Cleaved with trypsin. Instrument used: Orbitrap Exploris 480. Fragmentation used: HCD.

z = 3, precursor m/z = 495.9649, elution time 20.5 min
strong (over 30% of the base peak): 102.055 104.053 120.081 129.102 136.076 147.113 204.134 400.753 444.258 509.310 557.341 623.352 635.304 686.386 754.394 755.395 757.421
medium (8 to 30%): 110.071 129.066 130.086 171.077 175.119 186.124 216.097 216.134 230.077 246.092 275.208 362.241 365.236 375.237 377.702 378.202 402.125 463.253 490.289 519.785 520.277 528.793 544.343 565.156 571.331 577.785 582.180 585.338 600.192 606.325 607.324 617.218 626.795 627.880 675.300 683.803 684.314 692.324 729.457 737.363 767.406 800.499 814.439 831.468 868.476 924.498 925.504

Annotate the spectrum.
147.113  y1+
204.134  y2+
544.343  y5+
729.457  y7+
365.236  y7++
800.499  y8+
400.753  y8++
444.258  b4+
557.341  b5+
686.386  b6+
757.421  b7+
814.439  b8+
528.793  b10++
585.338  b11++
129.102  y1-H2O+
130.086  y1-NH3+
186.124  y2-H2O+
925.504  b9-NH3+
463.253  b9-NH3++
519.785  b10-H2O++
520.277  b10-NH3++
490.289  parent-NH3+++
102.055  imm E

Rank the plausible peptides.
  RLSSLEAGKNLLGK (near certain, 99%)
Likely co-fragmented peptide: TNDDNGLMNFSKK (3+, m/z 495.23): b2+ 216.097, y2+ 275.208, y3+ 362.241, y4+ 509.310, b6+ 617.218, y5+ 623.352, y6+ 754.394, y8+ 924.498